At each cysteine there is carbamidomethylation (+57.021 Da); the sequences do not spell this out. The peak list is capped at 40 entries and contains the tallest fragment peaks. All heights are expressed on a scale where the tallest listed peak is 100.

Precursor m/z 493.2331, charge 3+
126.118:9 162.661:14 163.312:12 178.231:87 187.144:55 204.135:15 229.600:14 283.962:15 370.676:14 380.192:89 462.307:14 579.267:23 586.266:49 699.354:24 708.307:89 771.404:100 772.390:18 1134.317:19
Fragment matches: 579.267 = y5 | 708.307 = y6 | 586.266 = b5 | 699.354 = b6
Call: SHTLM(ox)LAESESEK (90%)
Explained intensity: 28%; Cleavages seen: 4 of 12; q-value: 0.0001; Residues the ladder does not order: S1-M5, S9-K13

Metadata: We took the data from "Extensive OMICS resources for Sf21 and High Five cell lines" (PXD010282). The study covers Spodoptera frugiperda and Trichoplusia ni. Conditions of this sample: strain: High Five; material: cells; extract: tryptic peptides, high pH reversed-phase prefractionated; method: MaxQuant Andromeda peak list, HCD FTMS. The enzyme used for digestion was trypsin. Fragment m/z values are singly charged equivalents where a charge could be assigned, and as recorded otherwise.